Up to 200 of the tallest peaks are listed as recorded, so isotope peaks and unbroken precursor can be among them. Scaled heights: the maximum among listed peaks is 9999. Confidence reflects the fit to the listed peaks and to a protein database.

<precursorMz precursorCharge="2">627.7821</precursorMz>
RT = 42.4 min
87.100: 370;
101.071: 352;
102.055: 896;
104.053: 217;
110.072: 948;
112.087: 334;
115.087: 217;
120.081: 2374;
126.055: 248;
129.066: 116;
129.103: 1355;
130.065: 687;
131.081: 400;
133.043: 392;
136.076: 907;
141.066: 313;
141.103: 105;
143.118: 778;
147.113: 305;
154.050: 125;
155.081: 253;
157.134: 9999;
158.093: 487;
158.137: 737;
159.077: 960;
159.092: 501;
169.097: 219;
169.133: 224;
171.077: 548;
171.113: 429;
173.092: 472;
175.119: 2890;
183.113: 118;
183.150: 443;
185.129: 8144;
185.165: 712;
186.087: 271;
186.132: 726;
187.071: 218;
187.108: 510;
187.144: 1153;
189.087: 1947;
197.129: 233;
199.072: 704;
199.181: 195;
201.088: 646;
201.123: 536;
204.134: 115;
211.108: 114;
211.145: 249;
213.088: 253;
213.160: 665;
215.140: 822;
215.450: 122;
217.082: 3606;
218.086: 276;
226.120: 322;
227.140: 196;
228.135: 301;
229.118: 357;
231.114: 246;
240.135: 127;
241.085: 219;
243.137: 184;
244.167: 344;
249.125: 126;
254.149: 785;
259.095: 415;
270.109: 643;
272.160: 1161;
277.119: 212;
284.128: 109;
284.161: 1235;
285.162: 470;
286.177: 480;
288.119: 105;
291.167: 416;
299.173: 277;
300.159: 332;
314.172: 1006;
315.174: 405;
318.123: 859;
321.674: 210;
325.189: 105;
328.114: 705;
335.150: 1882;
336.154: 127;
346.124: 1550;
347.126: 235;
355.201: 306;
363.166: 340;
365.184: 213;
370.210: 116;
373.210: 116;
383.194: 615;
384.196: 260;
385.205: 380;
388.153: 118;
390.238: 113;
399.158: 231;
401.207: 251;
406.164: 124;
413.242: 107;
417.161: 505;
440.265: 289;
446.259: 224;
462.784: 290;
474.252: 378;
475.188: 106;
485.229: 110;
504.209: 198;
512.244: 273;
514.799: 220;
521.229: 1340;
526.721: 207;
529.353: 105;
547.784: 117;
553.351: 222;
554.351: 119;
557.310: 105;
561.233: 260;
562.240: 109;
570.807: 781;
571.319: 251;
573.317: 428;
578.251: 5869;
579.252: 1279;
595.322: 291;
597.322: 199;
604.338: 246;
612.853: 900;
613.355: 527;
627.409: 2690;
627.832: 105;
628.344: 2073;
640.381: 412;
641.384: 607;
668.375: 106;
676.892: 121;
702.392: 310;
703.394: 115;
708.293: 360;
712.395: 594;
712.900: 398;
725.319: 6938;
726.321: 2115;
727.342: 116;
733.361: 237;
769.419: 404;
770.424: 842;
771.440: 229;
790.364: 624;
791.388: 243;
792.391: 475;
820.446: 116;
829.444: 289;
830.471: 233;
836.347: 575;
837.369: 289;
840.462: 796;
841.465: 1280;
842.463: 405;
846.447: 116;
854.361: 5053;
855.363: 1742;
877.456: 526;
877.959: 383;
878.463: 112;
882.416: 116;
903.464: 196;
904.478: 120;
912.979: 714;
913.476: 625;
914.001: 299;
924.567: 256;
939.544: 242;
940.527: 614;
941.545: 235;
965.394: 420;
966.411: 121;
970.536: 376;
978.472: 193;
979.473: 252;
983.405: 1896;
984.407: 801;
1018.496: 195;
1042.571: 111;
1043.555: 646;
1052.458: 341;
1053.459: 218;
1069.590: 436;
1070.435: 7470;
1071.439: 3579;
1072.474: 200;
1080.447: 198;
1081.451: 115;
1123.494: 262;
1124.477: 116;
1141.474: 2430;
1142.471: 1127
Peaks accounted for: {"102.055": "immonium E", "112.087": "immonium R-NH3", "120.081": "immonium F", "131.081": "internal AS-CO", "133.043": "immonium C(cam)", "141.066": "internal AS-H2O", "157.134": "a2", "158.093": "y1-NH3", "158.137": "a2 iso1", "159.077": "internal AS", "159.092": "immonium W", "175.119": "y1", "185.129": "b2", "186.132": "b2 iso1", "189.087": "internal SE-CO", "199.072": "internal SE-H2O", "217.082": "internal SE", "218.086": "internal SE iso1", "244.167": "a3", "249.125": "internal EF-CO", "254.149": "b3-H2O", "270.109": "internal ASE-H2O", "272.160": "b3", "277.119": "internal EF", "288.119": "internal ASE", "318.123": "y2-NH3", "328.114": "internal SEE-H2O", "335.150": "y2", "336.154": "y2 iso1", "346.124": "internal SEE", "347.126": "internal SEE iso1", "363.166": "y5++", "373.210": "a4", "383.194": "b4-H2O", "384.196": "b4-H2O iso1", "388.153": "internal EEF-H2O", "401.207": "b4", "406.164": "internal EEF", "417.161": "internal ASEE", "521.229": "y3", "526.721": "y8-H2O++", "578.251": "y4", "579.252": "y4 iso1", "708.293": "y5-NH3", "725.319": "y5", "726.321": "y5 iso1", "836.347": "y6-H2O", "854.361": "y6", "855.363": "y6 iso1", "965.394": "y7-H2O", "983.405": "y7", "984.407": "y7 iso1", "1070.435": "y8", "1071.439": "y8 iso1", "1080.447": "b9", "1081.451": "b9 iso1", "1141.474": "y9", "1142.471": "y9 iso1"}
Proposed sequence: LASEEFGWC(cam)R, probability 0.99
Modifications: carbamidomethylation on C9; Calculated monoisotopic mass: 1253.5499 Da; Error: -0.2 ppm; Bond coverage: 9 of 9; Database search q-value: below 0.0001; Source protein: Oxidoreductase (FRAAL5341, Q0REX8); Position in protein: 248-257; Protein's organism: Frankia alni; Precursor neutral mass: 1253.550 Da

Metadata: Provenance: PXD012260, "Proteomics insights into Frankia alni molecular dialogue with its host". Origin (species): Frankia alni ACN14a. Recorded for this sample: strain: ACN14a. Cleavage enzyme: trypsin. Acquired on Q Exactive.